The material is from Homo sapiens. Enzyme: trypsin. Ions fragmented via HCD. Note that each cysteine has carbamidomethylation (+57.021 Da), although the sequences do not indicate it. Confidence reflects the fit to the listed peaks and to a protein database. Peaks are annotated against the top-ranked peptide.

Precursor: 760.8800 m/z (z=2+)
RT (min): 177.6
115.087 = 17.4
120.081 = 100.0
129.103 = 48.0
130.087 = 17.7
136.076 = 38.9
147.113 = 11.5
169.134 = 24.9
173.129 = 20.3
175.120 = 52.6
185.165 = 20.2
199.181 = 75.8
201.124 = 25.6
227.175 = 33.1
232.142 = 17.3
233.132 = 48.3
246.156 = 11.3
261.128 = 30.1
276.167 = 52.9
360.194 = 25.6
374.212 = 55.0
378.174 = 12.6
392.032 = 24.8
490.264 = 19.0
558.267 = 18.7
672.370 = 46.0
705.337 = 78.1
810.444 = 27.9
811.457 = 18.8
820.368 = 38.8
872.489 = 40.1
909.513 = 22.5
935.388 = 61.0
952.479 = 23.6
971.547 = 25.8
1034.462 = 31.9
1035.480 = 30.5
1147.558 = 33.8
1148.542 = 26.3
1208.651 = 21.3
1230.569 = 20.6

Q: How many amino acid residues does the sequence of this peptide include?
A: 12 residues in total.

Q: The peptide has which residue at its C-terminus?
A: The residue is arginine (R).

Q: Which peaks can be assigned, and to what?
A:
- y1+ +R, 175.120
- y2+ +G, 232.142
- y4+ +YY, 558.267
- y5+ +F, 705.337
- y6+ +D, 820.368
- y7+ +D, 935.388
- y8+ +V, 1034.462
- y9+ +L, 1147.558
- b2+ +LI, 227.175
- b3+ +M(ox), 374.212
- y3-NH3+, 378.174
- a2+, 199.181
- IM(ox)-CO internal, 233.132
- IM(ox) internal, 261.128
- M(ox)LV internal, 360.194
- imm. F, 120.081
- imm. Y, 136.076

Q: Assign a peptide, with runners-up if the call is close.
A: LIM(ox)LVDDFYYGR
How sure: secure
Lower-ranked matches: none

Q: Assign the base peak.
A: The peak at m/z 120.081 is the ion imm. F, which here means the immonium ion of phenylalanine.

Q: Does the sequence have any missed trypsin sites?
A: There are none.

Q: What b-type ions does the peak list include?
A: b2 and b3.

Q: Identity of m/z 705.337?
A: The m/z 705.337 peak is y5+, meaning the last 5 residues (FYYGR), charge 1+.